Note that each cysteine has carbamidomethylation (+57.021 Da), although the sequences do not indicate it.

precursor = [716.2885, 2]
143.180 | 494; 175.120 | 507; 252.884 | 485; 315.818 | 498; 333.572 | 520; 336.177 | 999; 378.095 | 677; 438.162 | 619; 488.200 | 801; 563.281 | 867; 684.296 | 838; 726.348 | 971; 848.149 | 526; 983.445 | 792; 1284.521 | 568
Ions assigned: [(726.348, "y6"), (563.281, "y5"), (684.296, "precursor-CH4SO(2+)"), (983.445, "y8"), (378.095, "b3"), (1284.521, "y11"), (175.120, "y1")]
Best candidate: M[Oxidation]DDAEQYEATSR
Confidence: 99%
Modifications: oxidation on M1
Cleavages seen: 6 of 11
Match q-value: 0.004
Protein's organism: Aspergillus oryzae
Measured neutral mass: 1430.562 Da
Order taken from the database: E5-Q6, E8-S11

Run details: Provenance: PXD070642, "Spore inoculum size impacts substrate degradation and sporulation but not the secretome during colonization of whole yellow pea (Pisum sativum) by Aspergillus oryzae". Species in the dataset: Lathyrus oleraceus and Aspergillus oryzae RIB40. Sample details: material: aqueous extract of colonized pea; time: 7 days; medium: whole yellow pea (solid-state fermentation). For digestion, trypsin was used. Instrument = Orbitrap Exploris 480.